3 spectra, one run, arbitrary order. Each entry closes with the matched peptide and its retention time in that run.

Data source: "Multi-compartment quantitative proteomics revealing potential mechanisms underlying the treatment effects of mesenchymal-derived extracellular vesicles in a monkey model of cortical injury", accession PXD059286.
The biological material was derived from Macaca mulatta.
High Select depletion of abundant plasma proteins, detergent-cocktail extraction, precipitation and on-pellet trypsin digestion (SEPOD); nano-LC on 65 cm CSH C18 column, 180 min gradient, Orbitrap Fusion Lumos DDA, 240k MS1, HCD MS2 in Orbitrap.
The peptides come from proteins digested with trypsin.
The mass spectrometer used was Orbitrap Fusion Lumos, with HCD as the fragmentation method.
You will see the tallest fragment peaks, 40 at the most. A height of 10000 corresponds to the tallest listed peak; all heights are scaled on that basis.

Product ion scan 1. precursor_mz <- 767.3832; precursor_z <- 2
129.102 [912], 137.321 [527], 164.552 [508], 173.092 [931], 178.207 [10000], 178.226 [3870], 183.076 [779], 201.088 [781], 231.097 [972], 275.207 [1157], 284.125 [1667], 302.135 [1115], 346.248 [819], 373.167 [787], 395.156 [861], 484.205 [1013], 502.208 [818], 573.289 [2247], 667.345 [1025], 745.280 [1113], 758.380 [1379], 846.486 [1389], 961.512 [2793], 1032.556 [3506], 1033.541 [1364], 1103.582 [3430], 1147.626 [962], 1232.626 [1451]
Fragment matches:
275.21,y2
346.25,y3
846.49,y7
961.51,y8
1032.56,y9
1103.58,y10
1232.63,y11
667.35,y12^2+
201.09,b2
302.14,b3
502.21,b5
129.10,y1-H2O
183.08,b2-H2O
284.13,b3-H2O
484.21,b5-H2O
173.09,a2
758.38,p-H2O^2+
231.10,TE internal
Suggested sequence: EATEAAN[Deamidated]C[Carbamidomethyl]NLLAKK
Conf.: 98%
Alternatives: nothing close
tR = 33.1 min

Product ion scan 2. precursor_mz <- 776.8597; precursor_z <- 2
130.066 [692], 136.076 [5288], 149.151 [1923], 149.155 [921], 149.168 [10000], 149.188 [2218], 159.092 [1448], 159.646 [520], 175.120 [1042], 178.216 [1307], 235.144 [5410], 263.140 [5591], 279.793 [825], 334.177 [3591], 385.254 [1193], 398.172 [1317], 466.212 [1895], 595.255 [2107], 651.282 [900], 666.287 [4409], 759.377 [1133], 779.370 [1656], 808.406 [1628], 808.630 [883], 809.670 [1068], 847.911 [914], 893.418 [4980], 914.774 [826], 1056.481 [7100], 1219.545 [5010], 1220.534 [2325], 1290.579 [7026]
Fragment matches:
175.12,y1
466.21,y4
595.26,y5
666.29,y6
779.37,y7
893.42,y8
1056.48,y9
1219.55,y10
1290.58,y11
263.14,b2
334.18,b3
235.14,a2
398.17,YAY internal
136.08,immonium Y
Suggested sequence: VYAYYNLAESCTR
Conf.: 99%
Alternatives: nothing close
tR = 79.9 min

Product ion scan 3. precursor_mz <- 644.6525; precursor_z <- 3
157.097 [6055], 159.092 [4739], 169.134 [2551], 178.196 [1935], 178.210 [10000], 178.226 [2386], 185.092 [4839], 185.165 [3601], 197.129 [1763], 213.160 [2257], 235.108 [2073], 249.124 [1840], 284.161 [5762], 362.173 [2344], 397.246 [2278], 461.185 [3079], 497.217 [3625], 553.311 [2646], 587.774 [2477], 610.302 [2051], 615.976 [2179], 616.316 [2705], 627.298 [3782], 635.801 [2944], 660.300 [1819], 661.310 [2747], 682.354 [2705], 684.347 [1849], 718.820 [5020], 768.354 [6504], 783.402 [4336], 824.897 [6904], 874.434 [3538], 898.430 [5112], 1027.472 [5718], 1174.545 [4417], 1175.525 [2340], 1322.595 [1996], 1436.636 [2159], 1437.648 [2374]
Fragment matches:
553.31,y4
682.35,y5
783.40,y6
898.43,y7
1027.47,y8
1174.55,y9
587.77,y9^2+
661.31,y10^2+
1436.64,y11
718.82,y11^2+
768.35,y12^2+
824.90,y13^2+
874.43,y14^2+
185.09,b2
284.16,b3
397.25,b4
157.10,a2
169.13,PV-CO internal
185.17,VL-CO internal
197.13,PV internal
213.16,VL internal
362.17,VDF internal
1437.65,y11 iso1
Suggested sequence: SPVLVDFFEDTESYRK
Conf.: 99%
Alternatives: nothing close
tR = 117.3 min